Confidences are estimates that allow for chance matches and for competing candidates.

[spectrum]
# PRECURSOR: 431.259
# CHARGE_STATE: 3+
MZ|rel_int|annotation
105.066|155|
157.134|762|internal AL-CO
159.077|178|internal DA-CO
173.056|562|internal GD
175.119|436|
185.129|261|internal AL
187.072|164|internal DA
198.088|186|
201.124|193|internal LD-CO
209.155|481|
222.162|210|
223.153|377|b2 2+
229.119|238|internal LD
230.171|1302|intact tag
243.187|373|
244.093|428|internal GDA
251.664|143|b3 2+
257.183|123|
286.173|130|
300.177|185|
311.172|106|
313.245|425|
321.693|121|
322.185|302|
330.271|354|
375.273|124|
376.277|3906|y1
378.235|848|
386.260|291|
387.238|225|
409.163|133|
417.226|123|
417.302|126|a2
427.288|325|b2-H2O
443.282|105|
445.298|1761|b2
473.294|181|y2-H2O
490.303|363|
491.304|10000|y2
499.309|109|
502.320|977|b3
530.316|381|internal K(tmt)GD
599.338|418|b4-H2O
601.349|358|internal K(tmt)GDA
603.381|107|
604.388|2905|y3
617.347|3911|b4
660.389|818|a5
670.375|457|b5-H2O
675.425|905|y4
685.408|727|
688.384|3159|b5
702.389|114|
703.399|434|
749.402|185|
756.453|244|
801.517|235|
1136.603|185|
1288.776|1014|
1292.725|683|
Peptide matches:
1) SK(tmt)GDALDK(tmt) - secure
Chemical formula: C50[13C]8H100N12[15N]2O18; Monoisotopic mass: 1290.7549 Da; Matched intensity: 78%; Bonds covered: 6 of 7; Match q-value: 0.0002; Protein: BAR/IMD domain-containing adapter protein 2 (Baiap2, Q8BKX1); Location: 129-136; Species: Mus musculus; Measured neutral mass: 1290.755 Da

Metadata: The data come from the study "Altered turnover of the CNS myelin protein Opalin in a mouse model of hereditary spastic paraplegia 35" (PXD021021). Species: Mus musculus. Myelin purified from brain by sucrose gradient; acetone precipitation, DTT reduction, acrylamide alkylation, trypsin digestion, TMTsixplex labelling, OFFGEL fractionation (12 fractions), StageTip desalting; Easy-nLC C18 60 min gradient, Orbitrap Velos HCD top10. Sample conditions: material: brain myelin; mixed conditions: wild type and FA2H knockout at 6, 13 and 17 months. Protein cleavage by trypsin. For these measurements the instrument was LTQ Orbitrap Velos. Where isotope peaks gave a fragment's charge, it was converted to its singly charged m/z.